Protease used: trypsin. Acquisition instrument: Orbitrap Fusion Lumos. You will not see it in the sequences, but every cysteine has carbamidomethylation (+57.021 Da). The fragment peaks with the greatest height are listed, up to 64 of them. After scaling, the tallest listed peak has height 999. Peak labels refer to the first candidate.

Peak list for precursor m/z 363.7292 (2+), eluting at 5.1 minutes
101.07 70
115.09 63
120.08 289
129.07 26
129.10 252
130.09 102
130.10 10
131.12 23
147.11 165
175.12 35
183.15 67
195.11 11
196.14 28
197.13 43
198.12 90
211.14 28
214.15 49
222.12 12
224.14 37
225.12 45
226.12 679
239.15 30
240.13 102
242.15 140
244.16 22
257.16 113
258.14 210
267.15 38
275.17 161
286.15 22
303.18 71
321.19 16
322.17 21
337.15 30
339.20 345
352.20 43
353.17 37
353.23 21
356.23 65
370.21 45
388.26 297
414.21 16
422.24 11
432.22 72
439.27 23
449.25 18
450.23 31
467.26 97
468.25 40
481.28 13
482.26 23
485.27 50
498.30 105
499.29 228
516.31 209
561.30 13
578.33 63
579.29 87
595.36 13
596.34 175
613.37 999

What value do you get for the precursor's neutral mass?
725.444 Da, which is the difference m/z − 1.00728 multiplied by 2.

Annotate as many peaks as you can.
147.11: y1 +K | 388.26: y4 +AAV | 516.31: y5 +Q | 613.37: y6 +P | 211.14: b2 +LP | 339.20: b3 +Q | 481.28: b5 +AA | 129.10: y1-H2O | 130.09: y1-NH3 | 499.29: y5-NH3 | 596.34: y6-NH3 | 321.19: b3-H2O | 322.17: b3-NH3 | 183.15: a2 | 198.12: internal PQ-CO | 226.12: internal PQ | 242.15: internal AAV | 370.21: internal QAAV | 467.26: internal PQAAV | 101.07: imm Q

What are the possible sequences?
LPQAAVK
Est. probability: 95%

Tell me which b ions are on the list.
b2, b3 and b5.

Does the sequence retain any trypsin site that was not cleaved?
None.

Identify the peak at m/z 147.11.
mz=147.11; ion=y1; description=the last residue (K), charge 1+

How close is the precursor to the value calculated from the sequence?
The m/z calculates to 363.7291, so the error is +0.4 ppm.